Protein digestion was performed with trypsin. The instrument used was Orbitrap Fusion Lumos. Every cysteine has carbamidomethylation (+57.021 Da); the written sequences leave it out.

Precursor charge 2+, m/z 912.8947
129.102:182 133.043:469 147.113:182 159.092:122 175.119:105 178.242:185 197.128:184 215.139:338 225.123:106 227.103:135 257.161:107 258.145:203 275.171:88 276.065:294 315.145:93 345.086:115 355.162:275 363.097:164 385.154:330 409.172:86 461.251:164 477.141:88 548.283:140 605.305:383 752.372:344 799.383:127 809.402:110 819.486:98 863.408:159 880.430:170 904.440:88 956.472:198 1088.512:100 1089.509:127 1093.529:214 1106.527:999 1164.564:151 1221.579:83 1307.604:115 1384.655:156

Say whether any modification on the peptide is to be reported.
None.

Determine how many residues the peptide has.
Its length is 15 residues.

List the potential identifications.
ELCDSNPEQFGSWQK
Est. probability: 99%

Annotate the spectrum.
129.10 (y1-H2O); 133.04 (immonium C(cam)); 147.11 (y1); 159.09 (immonium W); 215.14 (a2); 225.12 (b2-H2O); 227.10 (int PE); 257.16 (y2-H2O); 258.15 (y2-NH3); 275.17 (y2); 276.07 (int CD); 315.15 (int WQ); 345.09 (int CDS-H2O); 355.16 (int PEQ); 363.10 (int CDS); 385.15 (b3-H2O); 461.25 (y3); 477.14 (int CDSN); 548.28 (y4); 605.31 (y5); 752.37 (y6); 863.41 (y7-NH3); 880.43 (y7); 1088.51 (y9-H2O); 1089.51 (y9-NH3); 1106.53 (y9); 1307.60 (y11)

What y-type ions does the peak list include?
y1, y2, y3, y4, y5, y6, y7, y9 and y11.

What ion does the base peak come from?
m/z 1106.527 is assigned as y9, that is, the last 9 residues (PEQFGSWQK), charge 1+.